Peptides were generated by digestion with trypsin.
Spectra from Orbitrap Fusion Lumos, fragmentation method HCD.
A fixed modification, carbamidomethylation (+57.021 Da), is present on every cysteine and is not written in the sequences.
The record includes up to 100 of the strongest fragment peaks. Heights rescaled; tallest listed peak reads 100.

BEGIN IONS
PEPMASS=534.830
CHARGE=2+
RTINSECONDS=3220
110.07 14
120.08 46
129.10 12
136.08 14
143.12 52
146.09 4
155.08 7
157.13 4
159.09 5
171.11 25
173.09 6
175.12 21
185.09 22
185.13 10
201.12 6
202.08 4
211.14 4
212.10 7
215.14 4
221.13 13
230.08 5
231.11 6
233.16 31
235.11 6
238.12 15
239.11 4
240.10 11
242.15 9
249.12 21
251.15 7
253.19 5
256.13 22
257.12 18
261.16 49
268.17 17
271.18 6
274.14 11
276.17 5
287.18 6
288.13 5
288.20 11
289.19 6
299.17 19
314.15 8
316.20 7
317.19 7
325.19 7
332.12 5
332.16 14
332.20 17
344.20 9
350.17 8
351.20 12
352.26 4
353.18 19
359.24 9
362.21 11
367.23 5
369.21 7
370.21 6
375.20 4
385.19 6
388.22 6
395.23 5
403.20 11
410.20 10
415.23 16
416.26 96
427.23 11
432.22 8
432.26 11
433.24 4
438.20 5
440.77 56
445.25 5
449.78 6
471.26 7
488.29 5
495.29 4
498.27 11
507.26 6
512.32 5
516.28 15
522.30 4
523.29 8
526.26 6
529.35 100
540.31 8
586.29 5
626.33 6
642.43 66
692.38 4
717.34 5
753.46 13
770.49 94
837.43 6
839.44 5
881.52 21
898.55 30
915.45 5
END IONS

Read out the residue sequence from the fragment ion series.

Converting the precursor at m/z 534.830 (2+) to neutral mass gives 1067.645 Da.

y ions: C-terminus first, starting mass water plus a proton (19.018):
y1 175.12: +156.10 = R
y2 288.20: +113.08 = L/I
y3 359.24: +71.04 = A
y4 416.26: +57.02 = G
y5 529.35: +113.09 = L/I
y6 642.43: +113.08 = L/I
y7 770.49: +128.06 = Q
y8 898.55: +128.06 = Q
Last y ion to MH+: 170.10 = perhaps A + V, or G + L/I (order unknown)

b series, read from the N-terminus, starting from a proton (1.007):
b2 171.11: +170.10 = perhaps A + V, or G + L/I (order unknown)
b3 299.17: +128.06 = Q
b4 427.23: +128.06 = Q
b5 540.31: +113.08 = L/I

Combined: (170.10 Da)QQLLGALR. These steps give only the mass of each gap. Read L as L or I.

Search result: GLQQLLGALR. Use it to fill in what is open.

The gap of 170.10 is GL, calculated 170.106.
Its calculated mass is 1067.645 Da, and the precursor gives 1067.645.

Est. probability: 0.99
Labelled peaks:
mz,ion
175.12,y1 +R
288.20,y2 +L
359.24,y3 +A
416.26,y4 +G
529.35,y5 +L
642.43,y6 +L
770.49,y7 +Q
898.55,y8 +Q
449.78,y8++
171.11,b2 +GL
299.17,b3 +Q
427.23,b4 +Q
540.31,b5 +L
512.32,y5-NH3
753.46,y7-NH3
881.52,y8-NH3
410.20,b4-NH3
522.30,b5-H2O
523.29,b5-NH3
143.12,a2
271.18,a3
157.13,int AL-CO
185.13,int AL
242.15,int LQ
257.12,int QQ
370.21,int LQQ